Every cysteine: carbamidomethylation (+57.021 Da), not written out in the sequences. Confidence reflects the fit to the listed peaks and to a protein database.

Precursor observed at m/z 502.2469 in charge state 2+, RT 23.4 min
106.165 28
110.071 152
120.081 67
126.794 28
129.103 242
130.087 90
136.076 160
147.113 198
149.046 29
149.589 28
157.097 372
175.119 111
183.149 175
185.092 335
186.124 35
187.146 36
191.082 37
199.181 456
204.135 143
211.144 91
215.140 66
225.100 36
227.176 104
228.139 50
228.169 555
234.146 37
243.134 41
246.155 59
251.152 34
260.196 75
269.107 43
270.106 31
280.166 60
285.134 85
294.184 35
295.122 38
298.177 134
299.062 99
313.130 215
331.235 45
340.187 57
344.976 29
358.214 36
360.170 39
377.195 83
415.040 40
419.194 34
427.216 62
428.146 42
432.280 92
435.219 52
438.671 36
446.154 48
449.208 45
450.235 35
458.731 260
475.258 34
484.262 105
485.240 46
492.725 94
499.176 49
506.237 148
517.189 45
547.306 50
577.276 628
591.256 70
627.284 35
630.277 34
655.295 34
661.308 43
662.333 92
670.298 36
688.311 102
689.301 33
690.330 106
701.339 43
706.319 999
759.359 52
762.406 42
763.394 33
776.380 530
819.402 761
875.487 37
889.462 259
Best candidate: SPLEAEMAR
Match probability: 0.99
Next best: -
Mods: none
Calculated mass: 1002.4804 Da
Precursor error: -1.2 ppm
Bonds covered: 8 of 8
Neutral mass: 1002.479 Da
Residues the ladder does not order: none
Marked peaks: 175.119: y1; 246.155: y2; 377.195: y3; 506.237: y4; 577.276: y5; 706.319: y6; 819.402: y7; 458.731: y8(2+); 185.092: b2; 298.177: b3; 427.216: b4; 360.170: y3-NH3; 688.311: y6-H2O; 689.301: y6-NH3; 280.166: b3-H2O; 157.097: a2; 183.149: int. PL-CO; 211.144: int. PL; 215.140: int. LE-CO; 243.134: int. LE; 340.187: int. PLE

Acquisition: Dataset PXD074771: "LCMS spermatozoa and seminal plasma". Sample: Equus caballus. Paired proteomic comparison of seminal plasma and spermatozoa fractions obtained from the same ejaculates of adult stallions. The aim is to compare abundance-based functional specialization between the two semen compartments. Ejaculates separated into seminal plasma and sperm pellet; proteins digested and analysed by Vanquish nanoLC with Orbitrap Exploris 240 in DDA mode; Sequest HT search against horse UniProt proteome, 1% FDR. Recorded for this sample: material: spermatozoa (semen pellet). Digestion was done with trypsin. For these spectra the fragmentation method was HCD.